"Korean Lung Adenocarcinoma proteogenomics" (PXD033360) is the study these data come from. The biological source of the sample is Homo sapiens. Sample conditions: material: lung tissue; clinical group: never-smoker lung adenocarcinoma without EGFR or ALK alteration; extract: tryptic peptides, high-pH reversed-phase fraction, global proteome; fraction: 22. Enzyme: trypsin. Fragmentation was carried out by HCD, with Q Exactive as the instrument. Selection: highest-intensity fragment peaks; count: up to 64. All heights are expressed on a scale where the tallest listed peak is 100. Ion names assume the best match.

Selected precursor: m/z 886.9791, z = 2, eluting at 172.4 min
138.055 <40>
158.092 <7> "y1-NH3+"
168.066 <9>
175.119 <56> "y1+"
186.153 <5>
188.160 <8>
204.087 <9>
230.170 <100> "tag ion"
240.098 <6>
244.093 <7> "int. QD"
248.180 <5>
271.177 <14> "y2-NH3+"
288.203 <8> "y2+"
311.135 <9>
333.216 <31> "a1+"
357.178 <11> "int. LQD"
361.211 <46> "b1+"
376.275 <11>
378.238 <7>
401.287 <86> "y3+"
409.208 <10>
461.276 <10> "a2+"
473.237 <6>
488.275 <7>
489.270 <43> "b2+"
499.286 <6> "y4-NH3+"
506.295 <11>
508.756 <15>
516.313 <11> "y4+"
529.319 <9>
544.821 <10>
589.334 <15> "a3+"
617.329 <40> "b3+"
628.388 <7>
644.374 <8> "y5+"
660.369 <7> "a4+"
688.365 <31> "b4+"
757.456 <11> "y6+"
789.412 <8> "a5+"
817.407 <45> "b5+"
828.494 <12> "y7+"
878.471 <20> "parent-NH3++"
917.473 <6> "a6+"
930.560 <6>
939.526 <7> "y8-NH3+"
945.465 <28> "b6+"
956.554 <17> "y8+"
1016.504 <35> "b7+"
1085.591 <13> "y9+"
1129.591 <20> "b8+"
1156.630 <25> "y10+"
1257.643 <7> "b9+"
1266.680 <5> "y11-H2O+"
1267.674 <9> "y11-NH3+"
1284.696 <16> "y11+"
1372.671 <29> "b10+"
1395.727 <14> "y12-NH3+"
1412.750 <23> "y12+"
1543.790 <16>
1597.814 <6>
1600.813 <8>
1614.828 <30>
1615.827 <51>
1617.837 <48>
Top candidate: (+229.16)-MQQAEQALQDILR
Est. probability: 99%
Competing matches: none in contention
Modified residues: a TMT 6/10/11-plex tag on the N-terminus
Precursor mass error: -1.0 ppm
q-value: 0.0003
Protein match: Laminin subunit gamma-2 (LAMC2, Q13753)
Location: 653-665
Organism: Homo sapiens
Neutral mass: 1771.944 Da
Stretches of unproven order: none